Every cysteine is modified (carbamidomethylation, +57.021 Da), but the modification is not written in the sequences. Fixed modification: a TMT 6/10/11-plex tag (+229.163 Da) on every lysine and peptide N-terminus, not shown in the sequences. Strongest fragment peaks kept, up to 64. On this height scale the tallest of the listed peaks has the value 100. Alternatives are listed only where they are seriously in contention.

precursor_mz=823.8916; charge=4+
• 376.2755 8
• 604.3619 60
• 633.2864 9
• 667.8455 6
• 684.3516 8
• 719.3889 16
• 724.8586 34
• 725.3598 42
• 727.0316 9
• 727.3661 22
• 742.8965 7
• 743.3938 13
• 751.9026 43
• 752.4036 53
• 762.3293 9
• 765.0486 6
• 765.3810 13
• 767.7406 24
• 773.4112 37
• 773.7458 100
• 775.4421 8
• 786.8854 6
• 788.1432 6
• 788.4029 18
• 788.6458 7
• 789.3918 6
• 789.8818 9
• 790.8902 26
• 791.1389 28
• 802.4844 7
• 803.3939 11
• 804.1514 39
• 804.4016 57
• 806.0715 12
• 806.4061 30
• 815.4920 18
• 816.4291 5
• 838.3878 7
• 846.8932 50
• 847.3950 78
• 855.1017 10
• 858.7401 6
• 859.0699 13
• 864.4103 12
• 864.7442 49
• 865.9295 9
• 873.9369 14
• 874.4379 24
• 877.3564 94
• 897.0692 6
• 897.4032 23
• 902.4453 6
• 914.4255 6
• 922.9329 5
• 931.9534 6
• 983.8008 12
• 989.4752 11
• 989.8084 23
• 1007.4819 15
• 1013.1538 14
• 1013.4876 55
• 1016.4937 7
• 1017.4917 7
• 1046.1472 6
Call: NCEEDVKDEDKENNS(ph)DNNK
Confidence: confident, 99%
Modifications: phosphorylation on S15
Calculated monoisotopic mass: 3291.5374 Da
Cleavages seen: 10 of 18
Protein match: HECT-type E3 ubiquitin transferase (PF3D7_0704600, C0H4K6)
Taxon: Plasmodium falciparum
Residues whose order the peaks leave open: N1-E3, V6-D8, E9-D10, K11-E12, N14-S15
What each peak is: y1 (376.2755), y3 (604.3619), y4 (719.3889), y11++ (922.9329), y14+++ (806.0715), b3 (633.2864), b4 (762.3293), b5 (877.3564), b8++ (724.8586), b10++ (846.8932), b12+++ (727.0316), b13+++ (765.0486), b16+++ (897.0692), y5-H3PO4 (788.4029), y6-H3PO4 (902.4453), y7-H3PO4 (1016.4937), y9-H3PO4++ (751.9026), y11-H3PO4++ (873.9369), b10-NH3++ (838.3878), b8++ iso1 (725.3598), b12+++ iso1 (727.3661), y9-H3PO4++ iso1 (752.4036), b13+++ iso1 (765.3810), y14+++ iso1 (806.4061), b10++ iso1 (847.3950), y11-H3PO4++ iso1 (874.4379), y7-H3PO4 iso1 (1017.4917)

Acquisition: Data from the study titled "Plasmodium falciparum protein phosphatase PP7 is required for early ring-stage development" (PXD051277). The sample was sourced from Plasmodium falciparum 3D7. Sample conditions: strain: 3D7 DiCre PP7-HA:loxP; material: schizonts (saponin-lysed parasite pellet); medium: RPMI 1640 with Albumax II in human erythrocytes; extract: SMOAC phosphopeptide enrichment, basic reversed-phase fractionation; tmt channels: vehicle (DMSO) vs rapamycin-induced PP7 disruption, 5 each; fraction: fraction 4. The digestion used trypsin. Spectra were recorded on Orbitrap Eclipse using CID fragmentation.